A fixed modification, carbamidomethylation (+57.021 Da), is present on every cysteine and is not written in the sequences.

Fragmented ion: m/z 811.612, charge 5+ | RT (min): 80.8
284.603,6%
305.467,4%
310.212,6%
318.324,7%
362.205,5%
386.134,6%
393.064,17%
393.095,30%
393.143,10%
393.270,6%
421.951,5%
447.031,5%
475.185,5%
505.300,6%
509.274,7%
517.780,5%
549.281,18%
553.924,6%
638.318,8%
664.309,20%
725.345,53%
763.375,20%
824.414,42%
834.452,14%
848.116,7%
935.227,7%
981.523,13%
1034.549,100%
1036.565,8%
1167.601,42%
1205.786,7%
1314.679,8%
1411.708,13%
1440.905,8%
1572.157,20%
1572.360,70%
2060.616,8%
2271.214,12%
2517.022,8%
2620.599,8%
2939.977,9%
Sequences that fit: {"NFDENRVEYTGGTLENLKHFIQVESVPLVSEFSQK": 0.60}
Neutral mass: 4053.024 Da
Interpreted peaks:
284.603,6% (?)
305.467,4% (?)
310.212,6% (?)
318.324,7% (?)
362.205,5% (y3)
386.134,6% (?)
393.064,17% (?)
393.095,30% (?)
393.143,10% (?)
393.270,6% (?)
421.951,5% (?)
447.031,5% (?)
475.185,5% (?)
505.300,6% (?)
509.274,7% (y4)
517.780,5% (y9^2+)
549.281,18% (?)
553.924,6% (?)
638.318,8% (y5)
664.309,20% (?)
725.345,53% (y6)
763.375,20% (?)
824.414,42% (y7)
834.452,14% (?)
848.116,7% (?)
935.227,7% (?)
981.523,13% (?)
1034.549,100% (y9)
1036.565,8% (?)
1167.601,42% (?)
1205.786,7% (?)
1314.679,8% (?)
1411.708,13% (?)
1440.905,8% (?)
1572.157,20% (?)
1572.360,70% (?)
2060.616,8% (?)
2271.214,12% (?)
2517.022,8% (?)
2620.599,8% (?)
2939.977,9% (?)
Looks chimeric with: VLPFWFDTISASIK, charge 2, m/z 812.44; its peaks: b3 310.212, y5 505.300, y8 834.452, y9 981.523, y10 1167.601, y11 1314.679

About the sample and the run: Taxon: Schistosoma mansoni. Sample details: material: esophageal fragment; time: adult, 45 days after mouse infection. Protease for the digest: trypsin.